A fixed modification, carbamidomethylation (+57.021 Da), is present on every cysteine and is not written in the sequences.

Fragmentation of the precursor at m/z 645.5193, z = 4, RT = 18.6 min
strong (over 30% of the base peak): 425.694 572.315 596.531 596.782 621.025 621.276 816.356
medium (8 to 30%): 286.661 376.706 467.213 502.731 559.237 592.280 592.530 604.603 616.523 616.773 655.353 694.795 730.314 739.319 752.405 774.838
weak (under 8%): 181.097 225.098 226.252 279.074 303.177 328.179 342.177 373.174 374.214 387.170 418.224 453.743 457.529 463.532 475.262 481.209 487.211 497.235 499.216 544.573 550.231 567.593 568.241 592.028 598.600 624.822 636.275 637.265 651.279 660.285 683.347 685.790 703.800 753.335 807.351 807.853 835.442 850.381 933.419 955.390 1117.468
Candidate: HSHHHHSSSTPSSAAT(+79.97)PT(+79.97)PTAGAR
Chance of being right: 99%
Other contenders: none in contention
Molecular formula: C99H153N37O41P2; Error: -0.7 ppm; Intensity explained: 72%; Bond coverage: 16 of 23; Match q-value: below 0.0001; Observed mass: 2578.048 Da
Fragment ions: 303.177 -> y3; 374.214 -> y4; 475.262 -> y5; 572.315 -> y6; 286.661 -> y6^2; 753.335 -> y7; 850.381 -> y8; 425.694 -> y8^2; 225.098 -> b2; 499.216 -> b4; 636.275 -> b5; 387.170 -> b6^2; 568.241 -> b10^2; 616.773 -> b11^2; 660.285 -> b12^2; 703.800 -> b13^2; 739.319 -> b14^2; 774.838 -> b15^2; 655.353 -> y7-H3PO4; 328.179 -> y7-H3PO4^2; 752.405 -> y8-H3PO4; 376.706 -> y8-H3PO4^2; 933.419 -> y9-H3PO4; 467.213 -> y9-H3PO4^2; 502.731 -> y10-H3PO4^2; 481.209 -> b4-H2O; 1117.468 -> b10-H2O; 559.237 -> b10-H2O^2; 651.279 -> b12-H2O^2; 694.795 -> b13-H2O^2; 730.314 -> b14-H2O^2; 816.356 -> b16-H3PO4^2; 955.390 -> b18-H3PO4^2; 621.025 -> parent-H3PO4^4; 279.074 -> T(+79.97)P internal; 373.174 -> SSTP internal; 621.276 -> parent-H3PO4^4 13C

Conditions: Sample source (organism): Arabidopsis thaliana. The enzyme used for digestion was trypsin. The peptide ions were fragmented by HCD; the mass spectrometer was Q Exactive.